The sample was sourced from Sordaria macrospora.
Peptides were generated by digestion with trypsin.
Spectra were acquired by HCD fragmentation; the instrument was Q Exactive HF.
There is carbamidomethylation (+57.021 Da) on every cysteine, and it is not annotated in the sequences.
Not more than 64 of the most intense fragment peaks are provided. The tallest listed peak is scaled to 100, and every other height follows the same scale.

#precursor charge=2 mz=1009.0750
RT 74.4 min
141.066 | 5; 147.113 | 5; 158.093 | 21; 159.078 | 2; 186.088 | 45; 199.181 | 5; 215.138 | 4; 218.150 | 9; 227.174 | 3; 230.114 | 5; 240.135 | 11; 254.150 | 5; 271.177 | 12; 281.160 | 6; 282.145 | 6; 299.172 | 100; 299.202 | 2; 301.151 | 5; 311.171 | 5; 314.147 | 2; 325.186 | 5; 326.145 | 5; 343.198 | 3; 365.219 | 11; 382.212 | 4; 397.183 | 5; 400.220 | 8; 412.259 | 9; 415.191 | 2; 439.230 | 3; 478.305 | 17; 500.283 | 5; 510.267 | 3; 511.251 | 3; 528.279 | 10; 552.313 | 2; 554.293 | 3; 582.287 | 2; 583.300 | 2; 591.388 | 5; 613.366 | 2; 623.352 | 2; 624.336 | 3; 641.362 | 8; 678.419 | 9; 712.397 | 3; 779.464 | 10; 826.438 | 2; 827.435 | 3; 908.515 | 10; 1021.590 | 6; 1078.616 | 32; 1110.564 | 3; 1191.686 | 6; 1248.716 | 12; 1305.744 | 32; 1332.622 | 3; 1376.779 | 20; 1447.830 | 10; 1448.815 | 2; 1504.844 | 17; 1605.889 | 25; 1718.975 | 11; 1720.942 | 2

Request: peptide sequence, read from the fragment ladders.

Precursor neutral mass is 2016.135 Da (m/z 1009.0750, charge state 2+).

With water plus a proton (19.018) as the starting point, the y ladder from the C-terminus reads:
y1 147.113: +128.095 = K
y2 218.150: +71.037 = A
y3 365.219: +147.069 = F
y4 478.305: +113.086 = L/I
y5 591.388: +113.083 = L/I
y6 678.419: +87.031 = S
y7 779.464: +101.045 = T
y8 908.515: +129.051 = E
y9 1021.590: +113.075 = L/I
y10 1078.616: +57.026 = G
y11 1191.686: +113.070 = L/I
y12 1248.716: +57.030 = G
y13 1305.744: +57.028 = G
y14 1376.779: +71.035 = A
y15 1447.830: +71.051 = A
y16 1504.844: +57.014 = G
y17 1605.889: +101.045 = T
y18 1718.975: +113.086 = L/I
Subtracting the last y ion from MH+: 298.17 = residues not identified by this step

b ions: N-terminus first, starting mass one proton (1.007):
b2 186.088: +185.081 = possibly A + N, or G + Q
b3 299.172: +113.084 = L/I
b4 412.259: +113.087 = L/I
b? 641.362: +229.103 = possibly Q + T
b? 712.397: +71.035 = A
b? 826.438: +114.041 = maybe N, or G + G

Result: <gap 185.081>LLTGAAGGLGLETSLLFAK, incomplete where a mass is shown. Each L may be isoleucine.

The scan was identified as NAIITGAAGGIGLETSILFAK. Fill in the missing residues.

185.081 = NA (calculated 185.080)
Its calculated mass is 2016.126 Da, and the precursor gives 2016.135.

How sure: 99%
Annotated peaks:
* 141.066 = int(TG-H2O)
* 147.113 = y1
* 158.093 = a2
* 159.078 = int(TG)
* 186.088 = b2
* 199.181 = int(II-CO)
* 215.138 = int(IT)
* 218.150 = y2
* 227.174 = int(II)
* 230.114 = int(TGA)
* 271.177 = a3
* 281.160 = b3-H2O
* 282.145 = b3-NH3
* 299.172 = b3
* 301.151 = int(TGAA)
* 343.198 = int(ITGA)
* 365.219 = y3
* 412.259 = b4
* 478.305 = y4
* 552.313 = b6-H2O
* 591.388 = y5
* 613.366 = a7
* 623.352 = b7-H2O
* 624.336 = b7-NH3
* 641.362 = b7
* 678.419 = y6
* 712.397 = b8
* 779.464 = y7
* 826.438 = b10
* 908.515 = y8
* 1021.590 = y9
* 1078.616 = y10
* 1191.686 = y11
* 1248.716 = y12
* 1305.744 = y13
* 1376.779 = y14
* 1447.830 = y15
* 1504.844 = y16
* 1605.889 = y17
* 1718.975 = y18